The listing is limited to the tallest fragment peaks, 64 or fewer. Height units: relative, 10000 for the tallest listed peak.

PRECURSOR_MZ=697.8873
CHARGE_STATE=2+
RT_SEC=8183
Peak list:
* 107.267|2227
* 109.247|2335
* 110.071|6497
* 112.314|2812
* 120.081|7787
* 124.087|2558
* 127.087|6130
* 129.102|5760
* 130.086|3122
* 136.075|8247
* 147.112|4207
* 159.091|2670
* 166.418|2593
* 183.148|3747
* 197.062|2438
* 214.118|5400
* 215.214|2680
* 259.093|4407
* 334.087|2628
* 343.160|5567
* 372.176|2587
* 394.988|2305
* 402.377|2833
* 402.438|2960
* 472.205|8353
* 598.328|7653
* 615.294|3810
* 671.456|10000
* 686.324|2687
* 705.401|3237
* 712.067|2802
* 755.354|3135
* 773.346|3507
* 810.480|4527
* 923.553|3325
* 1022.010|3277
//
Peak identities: 472.21 b_4 | 598.33 y_6 | 110.07 imm(H) | 129.10 y_1-H2O | 343.16 b_3 | 214.12 b_2 | 810.48 y_8 | 147.11 y_1 | 130.09 y_1-NH3 | 372.18 internal LEE
Putative peptide: [+43.0058]-GLEELLVGGSHLK
Reliability: 80%
Next best: another sequence or form, 20%

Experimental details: Biological source: Sus scrofa domesticus. The protease here was trypsin. MS/MS on Q Exactive HF, fragmentation by HCD.